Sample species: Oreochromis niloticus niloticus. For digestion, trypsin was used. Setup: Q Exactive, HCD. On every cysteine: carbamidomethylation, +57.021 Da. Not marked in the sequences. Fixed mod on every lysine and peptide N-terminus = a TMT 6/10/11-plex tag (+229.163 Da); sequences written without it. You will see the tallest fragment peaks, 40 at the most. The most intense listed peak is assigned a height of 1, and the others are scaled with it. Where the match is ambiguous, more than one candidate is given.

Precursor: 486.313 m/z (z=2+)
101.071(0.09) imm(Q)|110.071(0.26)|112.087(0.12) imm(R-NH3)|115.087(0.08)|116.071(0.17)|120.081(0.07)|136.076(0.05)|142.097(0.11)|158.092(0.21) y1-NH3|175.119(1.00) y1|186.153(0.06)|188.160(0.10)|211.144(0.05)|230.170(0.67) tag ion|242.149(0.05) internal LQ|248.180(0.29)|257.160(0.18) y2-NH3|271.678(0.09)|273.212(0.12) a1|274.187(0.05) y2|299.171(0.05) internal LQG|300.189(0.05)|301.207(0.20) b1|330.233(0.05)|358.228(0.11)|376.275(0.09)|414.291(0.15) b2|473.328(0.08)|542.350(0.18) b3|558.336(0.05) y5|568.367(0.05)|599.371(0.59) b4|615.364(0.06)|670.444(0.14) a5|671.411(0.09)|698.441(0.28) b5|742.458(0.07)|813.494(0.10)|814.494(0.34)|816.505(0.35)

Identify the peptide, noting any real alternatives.
  ALQGVVR - 0.99

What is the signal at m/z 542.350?
Peak at m/z 542.350, assigned b3: the first 3 residues (ALQ), charge 1+.